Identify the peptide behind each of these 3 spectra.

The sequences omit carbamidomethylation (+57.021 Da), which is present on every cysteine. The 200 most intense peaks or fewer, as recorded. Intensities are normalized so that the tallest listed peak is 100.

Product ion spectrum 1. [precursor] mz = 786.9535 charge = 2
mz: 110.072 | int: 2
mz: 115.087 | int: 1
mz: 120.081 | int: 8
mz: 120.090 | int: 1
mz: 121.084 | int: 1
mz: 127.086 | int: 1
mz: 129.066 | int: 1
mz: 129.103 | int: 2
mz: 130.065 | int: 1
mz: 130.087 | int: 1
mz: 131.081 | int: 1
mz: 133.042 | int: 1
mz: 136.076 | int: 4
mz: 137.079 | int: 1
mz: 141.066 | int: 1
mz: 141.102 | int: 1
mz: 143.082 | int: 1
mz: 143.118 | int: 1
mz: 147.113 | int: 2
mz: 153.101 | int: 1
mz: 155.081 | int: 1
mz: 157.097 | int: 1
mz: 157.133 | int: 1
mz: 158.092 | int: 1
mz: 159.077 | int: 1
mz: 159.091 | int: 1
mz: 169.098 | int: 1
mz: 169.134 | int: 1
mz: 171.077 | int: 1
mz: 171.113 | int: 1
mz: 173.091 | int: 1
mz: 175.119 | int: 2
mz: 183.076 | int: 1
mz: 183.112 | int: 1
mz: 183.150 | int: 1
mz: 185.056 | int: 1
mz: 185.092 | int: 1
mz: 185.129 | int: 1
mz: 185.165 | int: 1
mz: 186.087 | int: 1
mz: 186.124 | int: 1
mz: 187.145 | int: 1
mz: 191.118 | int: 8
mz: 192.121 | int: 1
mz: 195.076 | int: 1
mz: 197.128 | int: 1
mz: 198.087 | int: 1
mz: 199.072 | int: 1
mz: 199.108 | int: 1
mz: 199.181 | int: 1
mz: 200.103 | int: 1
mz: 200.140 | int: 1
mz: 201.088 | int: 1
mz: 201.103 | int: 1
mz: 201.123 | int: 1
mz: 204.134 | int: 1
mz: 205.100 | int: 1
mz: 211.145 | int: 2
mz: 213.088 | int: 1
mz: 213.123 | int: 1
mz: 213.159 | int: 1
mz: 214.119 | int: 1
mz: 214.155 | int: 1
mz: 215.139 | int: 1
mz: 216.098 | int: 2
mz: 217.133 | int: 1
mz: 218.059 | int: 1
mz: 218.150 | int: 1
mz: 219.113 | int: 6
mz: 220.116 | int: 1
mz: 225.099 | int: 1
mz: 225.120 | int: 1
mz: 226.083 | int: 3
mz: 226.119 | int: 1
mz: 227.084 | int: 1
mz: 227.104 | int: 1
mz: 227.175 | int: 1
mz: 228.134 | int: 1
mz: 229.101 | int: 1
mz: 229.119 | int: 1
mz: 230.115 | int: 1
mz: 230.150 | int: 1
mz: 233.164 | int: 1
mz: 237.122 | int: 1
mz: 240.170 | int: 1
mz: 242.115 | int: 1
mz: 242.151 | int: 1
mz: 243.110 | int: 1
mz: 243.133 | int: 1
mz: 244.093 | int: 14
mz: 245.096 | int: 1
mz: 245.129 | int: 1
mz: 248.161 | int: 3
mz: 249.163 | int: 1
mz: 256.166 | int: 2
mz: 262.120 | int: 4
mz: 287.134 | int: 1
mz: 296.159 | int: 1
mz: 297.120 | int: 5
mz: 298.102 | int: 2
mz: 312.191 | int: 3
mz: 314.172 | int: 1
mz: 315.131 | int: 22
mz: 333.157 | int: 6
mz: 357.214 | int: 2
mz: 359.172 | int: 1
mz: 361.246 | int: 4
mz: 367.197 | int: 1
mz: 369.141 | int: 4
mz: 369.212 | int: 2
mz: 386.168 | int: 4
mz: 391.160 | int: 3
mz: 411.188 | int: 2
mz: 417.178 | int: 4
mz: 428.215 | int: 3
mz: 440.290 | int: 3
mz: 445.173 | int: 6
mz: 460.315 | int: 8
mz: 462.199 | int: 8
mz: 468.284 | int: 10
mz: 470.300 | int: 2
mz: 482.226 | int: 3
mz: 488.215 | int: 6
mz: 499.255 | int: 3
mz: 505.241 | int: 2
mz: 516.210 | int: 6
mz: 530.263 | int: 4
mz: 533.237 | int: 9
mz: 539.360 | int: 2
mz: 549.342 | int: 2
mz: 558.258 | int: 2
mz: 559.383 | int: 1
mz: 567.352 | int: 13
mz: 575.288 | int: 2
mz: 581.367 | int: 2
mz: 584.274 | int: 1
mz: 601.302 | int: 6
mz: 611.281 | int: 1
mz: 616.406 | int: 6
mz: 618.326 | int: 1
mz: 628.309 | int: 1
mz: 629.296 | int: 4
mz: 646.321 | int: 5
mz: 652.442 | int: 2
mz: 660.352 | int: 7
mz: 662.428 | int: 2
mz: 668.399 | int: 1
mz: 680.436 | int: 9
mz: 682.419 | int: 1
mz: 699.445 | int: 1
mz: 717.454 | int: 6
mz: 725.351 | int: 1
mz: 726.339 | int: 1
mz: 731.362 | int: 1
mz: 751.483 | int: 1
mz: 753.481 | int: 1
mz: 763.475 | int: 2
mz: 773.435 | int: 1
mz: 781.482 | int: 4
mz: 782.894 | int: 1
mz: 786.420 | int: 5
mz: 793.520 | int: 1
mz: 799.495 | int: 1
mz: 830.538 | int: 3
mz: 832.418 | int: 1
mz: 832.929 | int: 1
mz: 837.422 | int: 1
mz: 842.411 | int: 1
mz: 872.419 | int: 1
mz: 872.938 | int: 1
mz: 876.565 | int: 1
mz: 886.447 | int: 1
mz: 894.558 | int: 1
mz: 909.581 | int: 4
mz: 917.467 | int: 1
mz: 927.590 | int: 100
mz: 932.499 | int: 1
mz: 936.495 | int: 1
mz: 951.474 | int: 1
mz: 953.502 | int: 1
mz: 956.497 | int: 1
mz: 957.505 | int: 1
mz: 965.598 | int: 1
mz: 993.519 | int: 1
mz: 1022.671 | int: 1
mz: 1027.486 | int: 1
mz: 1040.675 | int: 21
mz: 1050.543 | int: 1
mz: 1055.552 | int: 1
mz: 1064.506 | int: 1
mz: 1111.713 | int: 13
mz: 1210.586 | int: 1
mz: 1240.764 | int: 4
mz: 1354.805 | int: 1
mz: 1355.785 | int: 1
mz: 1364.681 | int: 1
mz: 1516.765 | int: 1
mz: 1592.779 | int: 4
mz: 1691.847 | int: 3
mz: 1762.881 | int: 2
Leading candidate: AFNEALPLTGVVLTK (secure)
Bonds covered: 13 of 14
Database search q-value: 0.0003
Protein: Signal recognition particle protein (ffh, A0A1B3F462)
Species: Enterobacter cloacae
Assignments: 927.590 -> y9, 315.131 -> int. NEA, 1040.675 -> y10, 244.093 -> int. NE, 567.352 -> int. PLTGVV, 1111.713 -> y11, 468.284 -> int. PLTGV, 533.237 -> b5, 120.081 -> imm. F, 462.199 -> b4, 191.118 -> a2, 460.315 -> y4, 717.454 -> y7, 445.173 -> b4-NH3, 219.113 -> b2, 333.157 -> b3, 616.406 -> y6, 516.210 -> b5-NH3, 297.120 -> int. NEA-H2O, 646.321 -> b6, 361.246 -> y3, 262.120 -> int. FN, 1240.764 -> y12, 909.581 -> y9-H2O, 629.296 -> b6-NH3, 226.083 -> int. NE-H2O, 428.215 -> int. NEAL, 312.191 -> int. PLT, 248.161 -> y2, 830.538 -> y8, 391.160 -> int. FNE, 216.098 -> int. NE-CO, 129.103 -> y1-H2O, 505.241 -> a5, 369.212 -> int. PLTG, 147.113 -> y1, 256.166 -> int. GVV, 211.145 -> int. LP, 357.214 -> int. TGVV, 245.096 -> int. NE isotope, 185.129 -> int. AL, 201.088 -> int. EA, 1354.805 -> y13, 618.326 -> a6, 183.150 -> int. LP-CO, 130.087 -> y1-NH3, 559.383 -> y5, 296.159 -> int. EAL-H2O, 215.139 -> int. LT, 192.121 -> a2 isotope, 314.172 -> int. EAL, 157.133 -> int. AL-CO, 197.128 -> int. LT-H2O, 628.309 -> b6-H2O, 121.084 -> imm. F isotope, 230.150 -> y2-H2O, 187.145 -> int. LT-CO, 1022.671 -> y10-H2O, 249.163 -> y2 isotope, 185.165 -> int. VL-CO, 957.505 -> b9, 159.077 -> int. TG, 173.091 -> int. EA-CO, 157.097 -> int. GV, 213.159 -> int. VL, 220.116 -> b2 isotope, 227.084 -> int. NE-H2O isotope, 141.066 -> int. TG-H2O, 699.445 -> y7-H2O, 201.103 -> b2-H2O, 183.076 -> int. EA-H2O, 131.081 -> int. TG-CO

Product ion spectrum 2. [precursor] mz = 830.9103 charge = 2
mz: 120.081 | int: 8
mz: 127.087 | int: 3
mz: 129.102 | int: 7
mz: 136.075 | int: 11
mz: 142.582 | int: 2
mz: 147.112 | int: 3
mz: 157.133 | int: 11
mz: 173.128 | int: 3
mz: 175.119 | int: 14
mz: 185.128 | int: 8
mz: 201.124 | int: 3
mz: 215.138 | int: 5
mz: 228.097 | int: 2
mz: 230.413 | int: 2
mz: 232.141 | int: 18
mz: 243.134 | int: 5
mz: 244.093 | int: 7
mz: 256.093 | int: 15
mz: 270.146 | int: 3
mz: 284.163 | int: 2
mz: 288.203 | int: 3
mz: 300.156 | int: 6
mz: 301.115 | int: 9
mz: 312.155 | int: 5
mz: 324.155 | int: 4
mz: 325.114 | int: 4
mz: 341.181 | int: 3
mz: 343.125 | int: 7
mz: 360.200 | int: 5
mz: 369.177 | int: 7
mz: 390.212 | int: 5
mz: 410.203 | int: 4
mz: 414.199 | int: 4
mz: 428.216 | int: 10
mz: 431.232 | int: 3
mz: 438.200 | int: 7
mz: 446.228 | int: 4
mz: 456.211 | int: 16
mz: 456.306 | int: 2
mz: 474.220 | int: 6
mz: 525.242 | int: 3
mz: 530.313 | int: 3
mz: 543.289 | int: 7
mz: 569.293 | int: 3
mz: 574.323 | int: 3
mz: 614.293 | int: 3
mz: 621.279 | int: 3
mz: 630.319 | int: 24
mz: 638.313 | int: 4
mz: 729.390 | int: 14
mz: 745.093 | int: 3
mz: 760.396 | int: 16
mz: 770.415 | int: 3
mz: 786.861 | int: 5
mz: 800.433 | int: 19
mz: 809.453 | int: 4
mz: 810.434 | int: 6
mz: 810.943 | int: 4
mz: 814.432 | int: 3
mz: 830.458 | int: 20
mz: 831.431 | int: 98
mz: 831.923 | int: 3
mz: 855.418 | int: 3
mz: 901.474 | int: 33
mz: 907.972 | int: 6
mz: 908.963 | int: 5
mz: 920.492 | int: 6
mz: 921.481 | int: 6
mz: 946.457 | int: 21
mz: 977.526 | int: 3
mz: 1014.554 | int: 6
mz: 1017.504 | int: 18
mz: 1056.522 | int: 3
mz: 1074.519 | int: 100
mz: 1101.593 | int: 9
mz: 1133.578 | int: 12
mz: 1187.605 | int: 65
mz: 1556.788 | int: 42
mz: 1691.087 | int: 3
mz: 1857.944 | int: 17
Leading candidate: EGSSLLGADAGELAGTGR (secure)
Bonds covered: 9 of 17
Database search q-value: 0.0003
Protein: 4-hydroxy-tetrahydrodipicolinate reductase (dapB, A0A7H8U939)
Species: Enterobacter cloacae
Assignments: 1074.519 -> y12, 1187.605 -> y13, 946.457 -> y10, 232.141 -> y2, 1017.504 -> y11, 456.211 -> b5-H2O, 760.396 -> y8, 256.093 -> b3-H2O, 175.119 -> y1, 157.133 -> int. LA-CO, 185.128 -> int. LA, 343.125 -> b4-H2O, 244.093 -> int. GAD, 474.220 -> b5, 300.156 -> int. GEL, 243.134 -> int. EL, 215.138 -> int. EL-CO, 390.212 -> y4, 446.228 -> a5, 569.293 -> b6-H2O, 1056.522 -> y12-H2O, 201.124 -> int. SL, 574.323 -> y6, 173.128 -> int. SL-CO

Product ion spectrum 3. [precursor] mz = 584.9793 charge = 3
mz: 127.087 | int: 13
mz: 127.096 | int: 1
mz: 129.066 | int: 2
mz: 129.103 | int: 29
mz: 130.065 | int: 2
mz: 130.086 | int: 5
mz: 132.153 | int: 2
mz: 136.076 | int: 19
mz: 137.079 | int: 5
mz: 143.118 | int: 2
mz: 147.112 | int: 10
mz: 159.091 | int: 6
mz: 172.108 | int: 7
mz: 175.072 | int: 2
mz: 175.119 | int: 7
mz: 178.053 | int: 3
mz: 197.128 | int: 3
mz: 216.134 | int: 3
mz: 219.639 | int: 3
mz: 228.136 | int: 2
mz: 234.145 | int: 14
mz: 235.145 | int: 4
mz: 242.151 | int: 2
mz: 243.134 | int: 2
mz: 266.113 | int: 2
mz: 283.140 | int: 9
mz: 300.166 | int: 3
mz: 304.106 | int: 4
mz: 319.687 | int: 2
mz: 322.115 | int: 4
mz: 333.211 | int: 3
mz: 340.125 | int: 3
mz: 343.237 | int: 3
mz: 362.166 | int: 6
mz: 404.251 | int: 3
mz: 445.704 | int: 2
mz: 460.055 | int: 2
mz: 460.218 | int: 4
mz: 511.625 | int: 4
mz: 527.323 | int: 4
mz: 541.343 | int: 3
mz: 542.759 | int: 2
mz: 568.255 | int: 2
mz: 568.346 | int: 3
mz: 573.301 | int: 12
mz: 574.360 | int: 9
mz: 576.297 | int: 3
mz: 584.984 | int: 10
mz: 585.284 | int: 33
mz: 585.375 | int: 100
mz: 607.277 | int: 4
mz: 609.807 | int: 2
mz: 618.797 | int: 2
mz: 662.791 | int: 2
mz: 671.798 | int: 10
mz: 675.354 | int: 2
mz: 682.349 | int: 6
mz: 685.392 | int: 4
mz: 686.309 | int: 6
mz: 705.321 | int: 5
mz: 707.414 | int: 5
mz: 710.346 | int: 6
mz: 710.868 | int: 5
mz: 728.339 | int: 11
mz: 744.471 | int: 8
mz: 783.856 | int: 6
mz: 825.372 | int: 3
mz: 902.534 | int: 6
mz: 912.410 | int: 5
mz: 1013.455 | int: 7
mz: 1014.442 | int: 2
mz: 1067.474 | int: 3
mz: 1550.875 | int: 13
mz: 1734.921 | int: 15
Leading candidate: DSHGGKPATGTGIGLAVSK (secure)
Bonds covered: 10 of 18
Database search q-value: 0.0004
Assignments: 129.103 -> y1-H2O, 234.145 -> y2, 1550.875 -> y17, 147.112 -> y1, 584.984 -> precursor+++, 574.360 -> y6, 744.471 -> y8, 902.534 -> y10, 707.414 -> y16++, 130.086 -> y1-NH3, 710.868 -> b16++, 322.115 -> b3-H2O, 333.211 -> y3, 404.251 -> y4, 340.125 -> b3, 216.134 -> y2-H2O, 609.807 -> b14-H2O++, 445.704 -> b10-H2O++, 618.797 -> b14++, 242.151 -> int. GLA, 675.354 -> b15++, 228.136 -> int. GIG, 175.072 -> a2

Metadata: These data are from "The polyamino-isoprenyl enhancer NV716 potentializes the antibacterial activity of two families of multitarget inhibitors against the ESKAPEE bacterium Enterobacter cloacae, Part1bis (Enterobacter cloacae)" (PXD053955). Biological source: Enterobacter cloacae. Cells treated overnight with probe plus NV716 were bead-lysed, clicked to desthiobiotin-PEG3-azide and enriched on streptavidin. Proteins ran briefly into a NuPAGE gel and were trypsin digested. LC-MS/MS ran on a Q Exactive Plus with HCD, label-free quantification. Cleavage enzyme: trypsin. Instrument | Q Exactive Plus. Where isotope peaks gave a fragment's charge, it was converted to its singly charged m/z.